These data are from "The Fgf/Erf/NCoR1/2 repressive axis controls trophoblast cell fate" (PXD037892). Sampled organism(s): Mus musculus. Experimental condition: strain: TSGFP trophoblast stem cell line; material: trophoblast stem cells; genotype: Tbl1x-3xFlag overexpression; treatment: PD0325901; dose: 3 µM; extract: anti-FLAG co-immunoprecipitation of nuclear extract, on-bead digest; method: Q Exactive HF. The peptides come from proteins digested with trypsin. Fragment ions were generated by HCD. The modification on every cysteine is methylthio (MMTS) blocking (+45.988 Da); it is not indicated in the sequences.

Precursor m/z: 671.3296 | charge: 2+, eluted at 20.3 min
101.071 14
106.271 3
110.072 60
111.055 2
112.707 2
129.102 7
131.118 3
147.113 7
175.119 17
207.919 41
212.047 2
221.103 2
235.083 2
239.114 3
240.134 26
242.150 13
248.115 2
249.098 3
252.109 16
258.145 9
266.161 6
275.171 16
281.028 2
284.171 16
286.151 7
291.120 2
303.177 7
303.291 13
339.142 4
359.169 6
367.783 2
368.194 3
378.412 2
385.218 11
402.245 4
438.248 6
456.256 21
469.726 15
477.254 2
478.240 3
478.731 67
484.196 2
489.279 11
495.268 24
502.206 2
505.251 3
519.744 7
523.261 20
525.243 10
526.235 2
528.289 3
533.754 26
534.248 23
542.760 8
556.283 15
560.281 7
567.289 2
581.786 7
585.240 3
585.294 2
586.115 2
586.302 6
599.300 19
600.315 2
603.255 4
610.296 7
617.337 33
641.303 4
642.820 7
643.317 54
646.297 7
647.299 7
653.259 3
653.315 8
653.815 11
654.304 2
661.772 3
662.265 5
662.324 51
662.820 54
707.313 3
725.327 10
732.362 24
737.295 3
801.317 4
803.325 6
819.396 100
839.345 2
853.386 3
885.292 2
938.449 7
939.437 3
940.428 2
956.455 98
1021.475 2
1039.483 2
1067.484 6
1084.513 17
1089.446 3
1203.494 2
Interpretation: GSLQHSDQSVQR (prob. 99%)
Modifications: none
Precursor error: +1.0 ppm
Intensity explained: 67%
Cleavages seen: 11 of 11
From protein: Transcription termination factor 2 (Ttf2, Q5NC05)
Position in protein: 358-369
Precursor neutral mass: 1340.645 Da
Order taken from the database: none
Explained peaks:
101.07 imm Q
110.07 imm H
175.12 y1
240.13 b3-H2O
242.15 internal LQ
258.15 b3
286.15 y2-NH3
303.18 y2
368.19 b4-H2O
385.22 y3-NH3
402.25 y3
469.73 y8-H2O++
478.73 y8++
489.28 y4
495.27 a5
505.25 b5-H2O
523.26 b5
533.75 y9-H2O++
534.25 y9-NH3++
542.76 y9++
599.30 y10++
600.32 y5-NH3
610.30 b6
617.34 y5
642.82 y11++
662.32 precursor-H2O++
662.82 precursor-NH3++
707.31 b7-H2O
725.33 b7
732.36 y6
819.40 y7
853.39 b8
938.45 y8-H2O
939.44 y8-NH3
956.46 y8
1021.48 b10-H2O
1039.48 b10
1067.48 y9-NH3
1084.51 y9